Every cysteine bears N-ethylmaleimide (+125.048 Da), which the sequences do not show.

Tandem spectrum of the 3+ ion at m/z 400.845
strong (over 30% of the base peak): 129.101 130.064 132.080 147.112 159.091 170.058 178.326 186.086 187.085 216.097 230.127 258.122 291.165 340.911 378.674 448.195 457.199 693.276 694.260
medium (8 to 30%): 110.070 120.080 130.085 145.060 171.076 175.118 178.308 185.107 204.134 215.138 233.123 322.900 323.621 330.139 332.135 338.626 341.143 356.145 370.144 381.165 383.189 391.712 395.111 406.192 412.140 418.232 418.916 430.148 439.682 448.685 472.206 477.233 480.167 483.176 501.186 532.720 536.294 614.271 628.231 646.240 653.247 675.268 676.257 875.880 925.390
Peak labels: 147.112 = y1, 204.134 = y2, 291.165 = y3, 430.148 = y4, 501.186 = y5, 614.271 = y6, 472.206 = y10 2+, 258.122 = b2, 129.101 = y1-H2O, 130.085 = y1-NH3, 412.140 = y4-H2O, 483.176 = y5-H2O, 356.145 = y7-NH3 2+, 925.390 = y10-H2O, 230.127 = a2, 216.097 = internal SGA, 330.139 = internal SGAN, 159.091 = imm. W
ID: AWSGANLADSGK and an aluminium ion in place of three protons (+23.958 Da), position not fixed by the fragments
ID confidence: 0.90
Measured neutral mass: 1199.513 Da

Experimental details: The study's record names Yarrowia lipolytica and Rhodotorula toruloides. Experimental condition: strain: IFO0880; material: cells; method: label-free data-dependent acquisition, Orbitrap Fusion Lumos. Peptides were produced with trypsin as the protease. Fragmentation method: HCD.